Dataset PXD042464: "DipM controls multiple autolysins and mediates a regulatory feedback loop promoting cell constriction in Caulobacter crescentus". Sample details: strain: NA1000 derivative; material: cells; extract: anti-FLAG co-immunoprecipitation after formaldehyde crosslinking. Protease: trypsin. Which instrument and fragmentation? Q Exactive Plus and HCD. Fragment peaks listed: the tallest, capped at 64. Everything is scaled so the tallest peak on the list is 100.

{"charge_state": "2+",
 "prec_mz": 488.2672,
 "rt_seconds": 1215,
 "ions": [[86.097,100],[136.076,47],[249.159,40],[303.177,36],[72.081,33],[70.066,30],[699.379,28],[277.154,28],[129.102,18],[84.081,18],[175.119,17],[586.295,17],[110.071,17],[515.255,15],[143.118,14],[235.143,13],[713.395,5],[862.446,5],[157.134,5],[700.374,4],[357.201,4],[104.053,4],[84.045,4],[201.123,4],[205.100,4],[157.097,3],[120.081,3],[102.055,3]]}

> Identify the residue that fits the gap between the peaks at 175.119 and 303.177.
Difference 128.058, in line with glutamine (Q) (residue mass 128.059).

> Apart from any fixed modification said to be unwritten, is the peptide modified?
No, nothing to report.

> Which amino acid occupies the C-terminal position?
Residue: arginine (R).

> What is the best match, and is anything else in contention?
- IYIAPDQR, very likely
- LYIAPENR, long shot

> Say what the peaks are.
Imm-L/I	86.097
Imm-Y	136.076
a2	249.159
y2	303.177
Imm-P	70.066
y6	699.379
b2	277.154
y1	175.119
y5	586.295
y4	515.255
y7	862.446
Imm-Q-NH3	84.045

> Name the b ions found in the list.
b2.

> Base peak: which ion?
Assignment for m/z 86.097: Imm-L/I, i.e. the immonium ion of leucine or isoleucine.

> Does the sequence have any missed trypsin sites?
There are none.

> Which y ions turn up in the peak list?
y1, y2, y4, y5, y6 and y7.